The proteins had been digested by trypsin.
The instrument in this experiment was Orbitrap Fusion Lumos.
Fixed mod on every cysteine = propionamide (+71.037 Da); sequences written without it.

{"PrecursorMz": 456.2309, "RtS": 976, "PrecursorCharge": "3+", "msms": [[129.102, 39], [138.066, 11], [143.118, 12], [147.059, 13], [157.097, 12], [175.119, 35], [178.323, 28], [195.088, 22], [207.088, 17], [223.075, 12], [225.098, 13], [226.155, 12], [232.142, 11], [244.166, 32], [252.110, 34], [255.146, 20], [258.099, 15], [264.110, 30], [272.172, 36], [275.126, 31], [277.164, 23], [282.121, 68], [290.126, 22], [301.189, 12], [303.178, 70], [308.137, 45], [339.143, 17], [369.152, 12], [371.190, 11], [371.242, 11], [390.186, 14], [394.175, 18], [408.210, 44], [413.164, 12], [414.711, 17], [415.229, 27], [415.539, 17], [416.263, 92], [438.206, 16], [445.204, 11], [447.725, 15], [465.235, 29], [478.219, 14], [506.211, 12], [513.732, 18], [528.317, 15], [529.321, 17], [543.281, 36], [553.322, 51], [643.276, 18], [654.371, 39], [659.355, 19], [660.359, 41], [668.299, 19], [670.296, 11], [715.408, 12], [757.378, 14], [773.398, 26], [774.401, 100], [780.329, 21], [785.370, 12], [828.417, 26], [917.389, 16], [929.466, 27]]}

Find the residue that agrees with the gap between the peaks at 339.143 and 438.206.
They sit 99.063 apart, and that matches valine (V) (residue mass 99.068).

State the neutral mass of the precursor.
First m/z − 1.00728, then × 3: 1365.671 Da.

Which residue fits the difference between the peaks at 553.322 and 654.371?
The interval measures 101.049 and matches threonine (T), residue mass 101.048.

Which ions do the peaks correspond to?
175.119 is y1, 232.142 is y2, 303.178 is y3, 416.263 is y4, 553.322 is y5, 277.164 is y5^2, 654.371 is y6, 828.417 is y7, 414.711 is y7^2, 929.466 is y8, 465.235 is y8^2, 543.281 is y10^2, 408.210 is y11^3, 282.121 is b3, 339.143 is b4, 438.206 is b5, 264.110 is b3-H2O, 252.110 is internal GHG, 413.164 is internal CTH

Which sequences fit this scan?
SGHGVTCTHLAGR [90%]